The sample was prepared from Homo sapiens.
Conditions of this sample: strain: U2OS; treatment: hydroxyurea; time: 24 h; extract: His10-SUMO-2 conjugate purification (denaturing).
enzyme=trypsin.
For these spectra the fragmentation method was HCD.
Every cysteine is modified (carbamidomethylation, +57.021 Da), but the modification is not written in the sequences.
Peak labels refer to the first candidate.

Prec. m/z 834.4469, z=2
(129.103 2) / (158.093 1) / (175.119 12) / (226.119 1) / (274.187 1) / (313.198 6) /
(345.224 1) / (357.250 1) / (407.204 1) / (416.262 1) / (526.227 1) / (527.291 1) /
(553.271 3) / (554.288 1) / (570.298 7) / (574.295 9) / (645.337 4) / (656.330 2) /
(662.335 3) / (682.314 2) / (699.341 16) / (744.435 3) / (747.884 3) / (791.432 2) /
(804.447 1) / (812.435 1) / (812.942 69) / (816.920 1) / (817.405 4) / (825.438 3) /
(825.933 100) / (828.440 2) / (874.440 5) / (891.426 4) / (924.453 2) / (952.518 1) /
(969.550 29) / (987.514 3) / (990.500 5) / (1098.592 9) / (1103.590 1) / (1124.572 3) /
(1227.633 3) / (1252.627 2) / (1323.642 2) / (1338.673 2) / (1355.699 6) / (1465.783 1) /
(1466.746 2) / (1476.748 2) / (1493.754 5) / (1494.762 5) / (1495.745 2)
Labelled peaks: 129.10 is a1; 158.09 is y1-NH3; 175.12 is y1; 226.12 is internal-PQ; 274.19 is y2; 313.20 is b2; 345.22 is y3; 416.26 is y4; 527.29 is y5-NH3; 553.27 is b4-NH3; 570.30 is b4; 662.34 is b11 2+; 682.31 is b5-NH3; 699.34 is b5; 744.44 is y7; 747.88 is y13-NH3 2+; 825.44 is precursor-H2O 2+; 825.93 is precursor-NH3 2+; 924.45 is b7; 952.52 is y9-NH3; 969.55 is y9; 1098.59 is y10; 1124.57 is b9; 1227.63 is y11; 1252.63 is b10; 1338.67 is y12-NH3; 1355.70 is y12; 1476.75 is b13-NH3; 1494.76 is y13-NH3
Sequences that fit:
- [Carbamyl]-LRQEEPQSLQAAVR: 99%
Formula: C69H118N24O24
Monoisotopic mass: 1666.8751 Da
Precursor error: +2.5 ppm
Source protein: Protein PML (PML, P29590)
Residues: 359-372
Protein's organism: Homo sapiens
Precursor neutral mass: 1666.879 Da